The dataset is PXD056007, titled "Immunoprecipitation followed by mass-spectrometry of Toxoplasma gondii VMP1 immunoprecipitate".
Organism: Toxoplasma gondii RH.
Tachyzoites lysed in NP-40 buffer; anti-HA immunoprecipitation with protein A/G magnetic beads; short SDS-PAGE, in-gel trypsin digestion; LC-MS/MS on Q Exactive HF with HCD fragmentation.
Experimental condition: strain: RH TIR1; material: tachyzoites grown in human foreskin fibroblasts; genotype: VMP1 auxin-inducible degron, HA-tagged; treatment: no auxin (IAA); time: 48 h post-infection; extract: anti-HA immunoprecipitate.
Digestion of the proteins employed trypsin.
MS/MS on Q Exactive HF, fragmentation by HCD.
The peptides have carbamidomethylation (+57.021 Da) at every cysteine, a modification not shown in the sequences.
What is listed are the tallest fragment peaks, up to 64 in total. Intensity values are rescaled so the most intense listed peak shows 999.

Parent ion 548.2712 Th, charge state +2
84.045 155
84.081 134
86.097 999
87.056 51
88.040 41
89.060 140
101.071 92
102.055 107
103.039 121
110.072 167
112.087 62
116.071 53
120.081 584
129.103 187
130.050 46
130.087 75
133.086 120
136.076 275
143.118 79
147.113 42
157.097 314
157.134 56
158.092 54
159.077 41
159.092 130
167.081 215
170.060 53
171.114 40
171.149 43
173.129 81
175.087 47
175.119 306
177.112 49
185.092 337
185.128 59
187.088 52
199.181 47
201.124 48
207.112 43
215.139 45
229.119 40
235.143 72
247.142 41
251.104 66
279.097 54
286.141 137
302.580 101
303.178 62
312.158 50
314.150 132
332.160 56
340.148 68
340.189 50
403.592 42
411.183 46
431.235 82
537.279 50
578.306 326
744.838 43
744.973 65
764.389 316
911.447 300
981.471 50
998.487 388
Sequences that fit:
- PSFWFQQR (prob. 0.99)
Formula: C53H70N14O12
Bonds covered: 7 of 7
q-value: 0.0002
Protein match: Heat shock protein 28 (BN1205_033900, B9PSE4)
Protein positions: 102-109
Species: Toxoplasma gondii
Measured neutral mass: 1094.528 Da
Marked peaks: [(84.045, "Imm-Q-NH3"), (101.071, "Imm-Q"), (112.087, "Imm-R-NH3"), (120.081, "Imm-F"), (157.097, "a2"), (158.092, "y1-NH3"), (159.092, "Imm-W"), (167.081, "b2-H2O"), (175.119, "y1"), (185.092, "b2"), (303.178, "y2"), (314.150, "b3-H2O"), (332.160, "b3"), (431.235, "y3"), (578.306, "y4"), (764.389, "y5"), (911.447, "y6"), (998.487, "y7")]